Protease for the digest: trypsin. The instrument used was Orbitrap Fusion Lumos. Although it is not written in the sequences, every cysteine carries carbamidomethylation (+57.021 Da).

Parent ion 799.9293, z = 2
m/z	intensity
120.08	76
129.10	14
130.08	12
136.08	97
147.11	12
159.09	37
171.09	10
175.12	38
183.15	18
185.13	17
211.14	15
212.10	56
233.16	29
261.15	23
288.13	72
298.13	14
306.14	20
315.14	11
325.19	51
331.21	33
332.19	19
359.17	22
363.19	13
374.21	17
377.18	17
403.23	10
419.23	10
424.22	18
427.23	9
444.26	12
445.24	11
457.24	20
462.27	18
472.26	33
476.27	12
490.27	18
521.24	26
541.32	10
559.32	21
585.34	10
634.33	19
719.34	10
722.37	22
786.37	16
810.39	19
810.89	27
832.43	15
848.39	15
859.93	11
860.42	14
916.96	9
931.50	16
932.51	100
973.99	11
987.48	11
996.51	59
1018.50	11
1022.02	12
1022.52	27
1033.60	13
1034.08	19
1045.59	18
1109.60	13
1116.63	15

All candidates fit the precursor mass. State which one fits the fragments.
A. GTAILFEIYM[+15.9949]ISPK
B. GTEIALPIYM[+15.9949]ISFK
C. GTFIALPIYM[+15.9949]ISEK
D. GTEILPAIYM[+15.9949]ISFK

Answer: C
Count the b and y ions that match: 2 for A, 1 for B, 9 for C and 1 for D.

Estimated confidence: 99%
Explained peaks: 932.51 y8-CH4SO; 136.08 imm. Y; 120.08 imm. F; 288.13 b3-H2O; 996.51 y8; 472.26 b5-H2O; 521.24 int PIYM[+15.9949]; 722.37 y6-CH4SO; 306.14 b3; 634.33 int PIYM[+15.9949]I; 462.27 a5; 1045.59 y9-CH4SO; 490.27 b5; 374.21 int PIY; 786.37 y6; 1116.63 y10-CH4SO; 1109.60 y9; 363.19 y3; 476.27 y4; 147.11 y1; 419.23 b4; 585.34 b6-H2O